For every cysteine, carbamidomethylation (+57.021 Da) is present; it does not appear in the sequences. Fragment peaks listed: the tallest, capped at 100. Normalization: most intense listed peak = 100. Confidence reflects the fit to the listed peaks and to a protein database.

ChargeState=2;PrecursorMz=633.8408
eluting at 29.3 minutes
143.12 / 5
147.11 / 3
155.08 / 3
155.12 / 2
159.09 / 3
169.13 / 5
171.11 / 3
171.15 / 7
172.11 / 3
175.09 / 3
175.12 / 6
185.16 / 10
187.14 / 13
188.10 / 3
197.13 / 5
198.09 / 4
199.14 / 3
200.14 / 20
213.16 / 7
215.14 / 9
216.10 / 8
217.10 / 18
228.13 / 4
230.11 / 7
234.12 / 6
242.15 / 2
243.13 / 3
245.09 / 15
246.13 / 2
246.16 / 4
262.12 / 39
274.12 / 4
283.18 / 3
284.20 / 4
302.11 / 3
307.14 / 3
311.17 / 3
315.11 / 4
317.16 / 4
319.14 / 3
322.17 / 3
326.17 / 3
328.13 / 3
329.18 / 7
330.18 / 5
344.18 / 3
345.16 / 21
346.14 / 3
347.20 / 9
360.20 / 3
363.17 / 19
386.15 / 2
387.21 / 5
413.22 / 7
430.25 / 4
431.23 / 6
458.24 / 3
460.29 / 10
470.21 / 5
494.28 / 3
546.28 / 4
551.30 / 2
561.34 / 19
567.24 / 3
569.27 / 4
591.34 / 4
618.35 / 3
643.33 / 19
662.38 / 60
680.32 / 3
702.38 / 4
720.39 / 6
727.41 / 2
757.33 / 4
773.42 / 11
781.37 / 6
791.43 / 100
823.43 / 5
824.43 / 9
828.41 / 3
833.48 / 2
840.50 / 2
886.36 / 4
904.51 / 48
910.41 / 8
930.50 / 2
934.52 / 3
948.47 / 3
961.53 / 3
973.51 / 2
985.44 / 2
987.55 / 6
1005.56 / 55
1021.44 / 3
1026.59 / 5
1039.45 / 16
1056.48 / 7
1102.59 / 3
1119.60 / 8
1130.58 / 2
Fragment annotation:
y2+: 246.16
y3+: 347.20
y4+: 460.29
y5+: 561.34
y6+: 662.38
y7+: 791.43
y8+: 904.51
y9+: 1005.56
y10+: 1119.60
b2+: 262.12
b3+: 363.17
y3-NH3+: 330.18
y7-H2O+: 773.42
y9-H2O+: 987.55
y10-H2O++: 551.30
b2-NH3+: 245.09
b3-H2O+: 345.16
b3-NH3+: 346.14
b4-H2O+: 458.24
a2+: 234.12
int TL-CO: 187.14
int NT-CO: 188.10
int TL-H2O: 197.13
int NT-H2O: 198.09
int TL: 215.14
int NT: 216.10
int LE: 243.13
int NTL-H2O: 311.17
int TLE-H2O: 326.17
int NTL: 329.18
int TLE: 344.18
Peptide call: FNTLETTLTRA
How sure: 0.99
Mods: none; Theoretical neutral mass: 1265.6616 Da; Precursor error: +4.3 ppm; Intensity explained: 60%; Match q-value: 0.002; Measured neutral mass: 1265.667 Da; Peptide ends: one end was not made by the enzyme; Order not shown by the fragments: R10-A11

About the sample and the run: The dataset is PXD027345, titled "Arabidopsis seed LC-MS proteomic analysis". The sample comes from Arabidopsis thaliana. The sample: strain: Columbia-0; material: germinating seeds; genotype: wild type; extract: total protein, chloroform/methanol precipitation, tryptic digest. Peptides were produced with trypsin as the protease. Instrument = Q Exactive HF; fragmentation = HCD.